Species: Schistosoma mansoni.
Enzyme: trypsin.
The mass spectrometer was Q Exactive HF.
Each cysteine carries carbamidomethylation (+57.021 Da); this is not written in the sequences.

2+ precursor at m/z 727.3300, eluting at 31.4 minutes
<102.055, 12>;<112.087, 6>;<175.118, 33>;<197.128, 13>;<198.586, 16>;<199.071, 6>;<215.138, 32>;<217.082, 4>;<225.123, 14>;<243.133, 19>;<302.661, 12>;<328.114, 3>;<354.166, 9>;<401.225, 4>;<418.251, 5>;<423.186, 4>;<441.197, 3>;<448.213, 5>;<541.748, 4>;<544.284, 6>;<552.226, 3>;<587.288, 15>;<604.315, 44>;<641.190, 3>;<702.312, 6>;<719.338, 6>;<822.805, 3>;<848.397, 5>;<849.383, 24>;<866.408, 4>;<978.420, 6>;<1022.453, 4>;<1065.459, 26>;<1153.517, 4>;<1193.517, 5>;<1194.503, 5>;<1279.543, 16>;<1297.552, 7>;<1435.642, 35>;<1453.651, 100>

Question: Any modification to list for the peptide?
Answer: No modification to report.

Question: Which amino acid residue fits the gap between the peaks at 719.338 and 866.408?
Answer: Peak-to-peak difference 147.070; matches phenylalanine (F), residue mass 147.068.

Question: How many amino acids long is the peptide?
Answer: Its length is 12 residues.

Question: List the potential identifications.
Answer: ELESEFDGESRR (0.99)

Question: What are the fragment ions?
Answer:
a1	102.055
imm R-NH3	112.087
y1	175.118
int ES-H2O	199.071
a2	215.138
int ES	217.082
b2-H2O	225.123
b2	243.133
b3-H2O	354.166
y3-NH3	401.225
y3	418.251
b4-H2O	441.197
y9++	541.748
y5-NH3	587.288
y5	604.315
y6-NH3	702.312
y6	719.338
y7-H2O	848.397
y7-NH3	849.383
y7	866.408
y8-NH3	978.420
y9-NH3	1065.459
y10-H2O	1193.517
y10-NH3	1194.503
b11	1279.543
precursor	1453.651

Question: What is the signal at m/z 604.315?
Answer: Peak m/z 604.315 -> y5: the last 5 residues (GESRR), charge 1+.

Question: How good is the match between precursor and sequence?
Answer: The calculated m/z equals 727.3313; accordingly, the error equals -1.8 ppm.